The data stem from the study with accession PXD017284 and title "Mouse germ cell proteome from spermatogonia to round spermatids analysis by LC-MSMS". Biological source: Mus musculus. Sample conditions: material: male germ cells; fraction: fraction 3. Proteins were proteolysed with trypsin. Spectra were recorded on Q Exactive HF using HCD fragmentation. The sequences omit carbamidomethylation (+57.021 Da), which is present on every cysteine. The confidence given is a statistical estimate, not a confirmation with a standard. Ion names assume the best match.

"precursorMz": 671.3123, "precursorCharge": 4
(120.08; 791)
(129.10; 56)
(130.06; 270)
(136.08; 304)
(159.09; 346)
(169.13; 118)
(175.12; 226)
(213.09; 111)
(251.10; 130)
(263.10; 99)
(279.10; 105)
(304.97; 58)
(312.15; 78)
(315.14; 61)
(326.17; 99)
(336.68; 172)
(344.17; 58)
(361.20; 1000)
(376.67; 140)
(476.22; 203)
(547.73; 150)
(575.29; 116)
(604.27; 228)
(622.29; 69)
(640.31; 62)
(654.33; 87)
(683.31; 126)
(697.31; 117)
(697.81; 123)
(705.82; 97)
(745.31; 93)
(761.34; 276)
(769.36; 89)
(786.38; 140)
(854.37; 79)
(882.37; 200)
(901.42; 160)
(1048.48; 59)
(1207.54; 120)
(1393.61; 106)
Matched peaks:
* 120.08 = Imm-F
* 136.08 = Imm-Y
* 159.09 = Imm-W
* 175.12 = y1
* 213.09 = int PD
* 251.10 = a2
* 263.10 = int FD
* 279.10 = b2
* 312.15 = int PVD
* 315.14 = int WQ
* 326.17 = int PDL
* 336.68 = y5^2+
* 344.17 = y2-NH3
* 361.20 = y2
* 476.22 = y3
* 547.73 = b9^2+
* 575.29 = y4
* 604.27 = b10^2+
* 640.31 = int PDLWQ
* 654.33 = y5-H2O
* 697.31 = b11^2+
* 697.81 = b11^2+ iso1
* 745.31 = b6
* 761.34 = b12^2+
* 769.36 = y6-NH3
* 786.38 = y6
* 854.37 = a7
* 882.37 = b7
* 901.42 = y7
* 1048.48 = y8
* 1207.54 = b10
* 1393.61 = b11
Leading candidate: YDTDHLHPDLWQIFDNPVDWR (99%)
Mods: none | Elemental formula: C124H168N32O36 | Theoretical neutral mass: 2681.2299 Da | Precursor error: -3.7 ppm | Matched intensity: 86% | Source protein: Multifunctional procollagen lysine hydroxylase and glycosyltransferase LH3 (Plod3, Q9R0E1) | Measured neutral mass: 2681.220 Da